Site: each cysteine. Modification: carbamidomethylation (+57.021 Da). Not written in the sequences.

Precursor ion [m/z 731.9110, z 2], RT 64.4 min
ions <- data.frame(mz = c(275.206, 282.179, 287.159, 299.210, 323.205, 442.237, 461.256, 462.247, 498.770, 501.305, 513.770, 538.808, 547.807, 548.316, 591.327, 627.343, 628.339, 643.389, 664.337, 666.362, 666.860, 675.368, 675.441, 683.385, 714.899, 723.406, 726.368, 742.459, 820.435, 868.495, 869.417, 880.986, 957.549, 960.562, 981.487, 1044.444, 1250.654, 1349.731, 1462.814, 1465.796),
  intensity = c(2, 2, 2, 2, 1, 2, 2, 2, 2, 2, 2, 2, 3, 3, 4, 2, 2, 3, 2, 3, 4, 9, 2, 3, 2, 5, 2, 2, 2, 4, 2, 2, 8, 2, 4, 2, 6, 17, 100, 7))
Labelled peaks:
m/z 1462.81: p
m/z 1349.73: y15
m/z 675.37: y15(2+)
m/z 957.55: y11
m/z 591.33: y13(2+)
m/z 666.86: y15-NH3(2+)
m/z 643.39: y7
m/z 666.36: y15-H2O(2+)
m/z 547.81: y12(2+)
m/z 538.81: y12-H2O(2+)
m/z 820.44: b9
m/z 442.24: y5-NH3
m/z 742.46: y8
m/z 282.18: b3
m/z 664.34: b7
Rank 1: IPASHGTGVIAGGAVR
Estimated confidence: good
Also possible: none close
Mods: none
Chemical formula: C63H107N21O19
Calculated mass: 1461.8052 Da
Precursor error: +1.5 ppm
Intensity explained: 72%
Backbone bonds with an ion: 7 of 15
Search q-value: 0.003
From protein: Small ribosomal subunit protein uS5 (rpsE, A0A1J7BX65)
Position in protein: 103-118
Protein's organism: Flavobacterium johnsoniae
Measured neutral mass: 1461.807 Da
Peptide ends: one end was not made by the enzyme

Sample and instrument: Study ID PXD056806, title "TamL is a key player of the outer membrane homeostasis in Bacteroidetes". The sample derives from Flavobacterium johnsoniae. Conditions of this sample: medium: CYE medium. Proteolysis: trypsin. Data acquired on timsTOF Pro.